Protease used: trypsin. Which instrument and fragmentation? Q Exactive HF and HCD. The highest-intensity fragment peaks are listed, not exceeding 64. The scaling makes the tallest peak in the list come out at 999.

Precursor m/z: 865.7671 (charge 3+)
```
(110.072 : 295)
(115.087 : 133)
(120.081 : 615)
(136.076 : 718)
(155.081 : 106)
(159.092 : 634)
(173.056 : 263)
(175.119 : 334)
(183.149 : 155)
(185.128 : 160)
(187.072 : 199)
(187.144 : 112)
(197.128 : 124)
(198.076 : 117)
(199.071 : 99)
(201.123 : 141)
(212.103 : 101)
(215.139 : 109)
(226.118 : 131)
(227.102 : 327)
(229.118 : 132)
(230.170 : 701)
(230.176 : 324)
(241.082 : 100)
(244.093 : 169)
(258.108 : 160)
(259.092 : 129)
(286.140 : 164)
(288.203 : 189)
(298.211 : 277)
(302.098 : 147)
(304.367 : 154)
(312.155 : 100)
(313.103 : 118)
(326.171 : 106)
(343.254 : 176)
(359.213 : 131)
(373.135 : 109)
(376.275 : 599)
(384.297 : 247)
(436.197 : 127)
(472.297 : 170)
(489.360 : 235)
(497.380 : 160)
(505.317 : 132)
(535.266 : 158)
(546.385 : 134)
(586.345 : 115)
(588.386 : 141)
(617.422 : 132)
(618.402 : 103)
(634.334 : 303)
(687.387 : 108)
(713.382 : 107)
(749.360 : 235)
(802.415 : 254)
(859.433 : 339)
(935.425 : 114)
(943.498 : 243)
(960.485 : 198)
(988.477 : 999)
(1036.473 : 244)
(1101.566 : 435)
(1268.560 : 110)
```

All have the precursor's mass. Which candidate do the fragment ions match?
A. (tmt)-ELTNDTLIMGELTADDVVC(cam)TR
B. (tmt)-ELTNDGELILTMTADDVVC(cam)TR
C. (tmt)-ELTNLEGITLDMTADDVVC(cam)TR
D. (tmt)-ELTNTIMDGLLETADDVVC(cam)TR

Which one? B, (tmt)-ELTNDGELILTMTADDVVC(cam)TR. b and y ion matches: 11 for A, 15 for B, 10 for C and 10 for D.

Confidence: 0.99
Ion assignments:
988.48,b7
230.17,cleaved tag
1101.57,b8
859.43,b6
175.12,y1
634.33,y5
802.42,b5
1036.47,y9
749.36,y6
960.49,a7
472.30,b2
535.27,y4
302.10,int. DGE
359.21,b1
436.20,y3
935.43,y8
1268.56,y11
687.39,b4